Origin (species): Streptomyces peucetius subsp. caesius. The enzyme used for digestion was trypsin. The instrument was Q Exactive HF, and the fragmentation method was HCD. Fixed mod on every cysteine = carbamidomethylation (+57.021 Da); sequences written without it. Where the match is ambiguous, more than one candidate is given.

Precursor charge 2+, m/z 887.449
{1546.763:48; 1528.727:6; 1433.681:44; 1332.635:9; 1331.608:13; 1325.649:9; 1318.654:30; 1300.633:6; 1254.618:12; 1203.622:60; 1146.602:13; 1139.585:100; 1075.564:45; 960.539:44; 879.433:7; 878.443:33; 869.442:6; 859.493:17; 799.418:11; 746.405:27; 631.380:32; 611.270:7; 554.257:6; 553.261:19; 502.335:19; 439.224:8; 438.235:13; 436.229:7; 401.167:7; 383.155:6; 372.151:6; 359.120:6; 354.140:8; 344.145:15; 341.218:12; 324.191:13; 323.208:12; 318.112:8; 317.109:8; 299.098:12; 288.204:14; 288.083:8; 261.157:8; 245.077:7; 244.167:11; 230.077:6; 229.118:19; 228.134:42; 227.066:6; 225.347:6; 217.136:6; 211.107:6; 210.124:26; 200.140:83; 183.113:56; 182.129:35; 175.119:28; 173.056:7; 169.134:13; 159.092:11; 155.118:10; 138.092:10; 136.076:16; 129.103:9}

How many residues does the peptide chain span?
The peptide is 16 residues long.

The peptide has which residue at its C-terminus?
R, that is, arginine.

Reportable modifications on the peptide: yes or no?
Modifications to report: none.

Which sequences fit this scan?
QVLDDGADTLDETILR
P(correct): 99%

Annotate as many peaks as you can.
173.056 (int. DG); 175.119 (y1); 200.140 (a2); 210.124 (b2-H2O); 211.107 (b2-NH3); 227.066 (int. DE-H2O); 228.134 (b2); 229.118 (int. LD); 245.077 (int. DE); 288.083 (int. DDG); 288.204 (y2); 323.208 (b3-H2O); 324.191 (b3-NH3); 341.218 (b3); 344.145 (int. LDD); 359.120 (int. DDGA); 401.167 (int. LDDG); 438.235 (b4-H2O); 439.224 (b4-NH3); 502.335 (y4); 553.261 (b5-H2O); 611.270 (b6-NH3); 631.380 (y5); 746.405 (y6); 859.493 (y7); 878.443 (precursor-H2O++); 960.539 (y8); 1075.564 (y9); 1146.602 (y10); 1203.622 (y11); 1300.633 (y12-H2O); 1318.654 (y12); 1433.681 (y13); 1546.763 (y14)

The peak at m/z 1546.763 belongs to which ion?
m/z 1546.763 is labelled y14, which refers to the last 14 residues (LDDGADTLDETILR), charge 1+.

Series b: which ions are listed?
b2 and b3.